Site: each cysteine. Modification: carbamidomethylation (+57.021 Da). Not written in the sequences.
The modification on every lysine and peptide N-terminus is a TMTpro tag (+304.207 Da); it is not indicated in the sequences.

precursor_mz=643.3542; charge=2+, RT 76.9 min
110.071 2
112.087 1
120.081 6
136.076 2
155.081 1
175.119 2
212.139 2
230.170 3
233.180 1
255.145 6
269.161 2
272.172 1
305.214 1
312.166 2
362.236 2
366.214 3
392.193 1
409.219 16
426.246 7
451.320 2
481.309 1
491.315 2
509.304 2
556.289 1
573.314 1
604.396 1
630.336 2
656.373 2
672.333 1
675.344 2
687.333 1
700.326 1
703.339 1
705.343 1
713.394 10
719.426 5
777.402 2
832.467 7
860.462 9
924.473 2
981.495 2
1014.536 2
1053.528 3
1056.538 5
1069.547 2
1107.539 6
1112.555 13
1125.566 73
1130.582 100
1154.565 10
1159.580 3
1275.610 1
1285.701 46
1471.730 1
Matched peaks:
175.119,y1
272.172,y2
426.246,y4
573.314,y5
630.336,y6
777.402,y7
924.473,y8
362.236,b1
509.304,b2
656.373,b3
713.394,b4
860.462,b5
1014.536,b7
255.145,y2-NH3
312.166,y3-NH3
409.219,y4-NH3
556.289,y5-NH3
481.309,a2
832.467,a5
1285.701,p
112.087,immonium R-NH3
120.081,immonium F
305.214,tag ion
Candidate sequences:
#1 GFFGFPGPR (prob. 0.99)
Theoretical neutral mass: 1284.6940 Da
Error: -0.1 ppm
Bonds covered: 7 of 8
Protein: HCLS1-associated protein X-1 (Hax1, Q7TSE9)
Position in protein: 9-17
Taxon: Rattus norvegicus
Stretches of unproven order: P6-G7

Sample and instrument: Organism of origin: Rattus norvegicus. Conditions of this sample: material: hippocampus; time: young adult (8 weeks old at start); tmt mix: ethanol gavage and water gavage rats; fraction: 22. Proteins were digested with trypsin. Instrument for these spectra: Q Exactive HF.